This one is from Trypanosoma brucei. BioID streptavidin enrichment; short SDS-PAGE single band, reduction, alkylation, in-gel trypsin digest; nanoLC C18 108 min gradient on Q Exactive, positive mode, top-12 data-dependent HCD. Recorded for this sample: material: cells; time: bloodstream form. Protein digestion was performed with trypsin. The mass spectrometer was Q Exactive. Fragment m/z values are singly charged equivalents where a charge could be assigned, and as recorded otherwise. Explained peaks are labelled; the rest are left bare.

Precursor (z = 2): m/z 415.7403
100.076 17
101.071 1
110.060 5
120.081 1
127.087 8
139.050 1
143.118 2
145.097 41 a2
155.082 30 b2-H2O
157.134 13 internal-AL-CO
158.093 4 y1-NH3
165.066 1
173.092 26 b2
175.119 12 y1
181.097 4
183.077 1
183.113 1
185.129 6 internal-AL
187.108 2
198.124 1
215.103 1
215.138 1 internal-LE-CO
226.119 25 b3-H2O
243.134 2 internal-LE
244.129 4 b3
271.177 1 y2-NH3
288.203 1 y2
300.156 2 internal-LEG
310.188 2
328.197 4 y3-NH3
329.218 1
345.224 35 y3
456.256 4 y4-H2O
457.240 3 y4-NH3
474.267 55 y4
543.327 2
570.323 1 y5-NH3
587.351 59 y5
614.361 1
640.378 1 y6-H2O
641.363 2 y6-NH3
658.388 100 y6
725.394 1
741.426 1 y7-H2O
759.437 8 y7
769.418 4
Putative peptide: ATALEGLR
Chance of being right: 99%
Modifications: none
Calculated monoisotopic mass: 829.4658 Da
Precursor error: +0.3 ppm
Protein: 3-methylcrotonyl-CoA carboxylase, putative (Tb08.10K10.840, Q57YQ4)
Protein positions: 418-425
Protein's organism: Trypanosoma brucei
Precursor neutral mass: 829.466 Da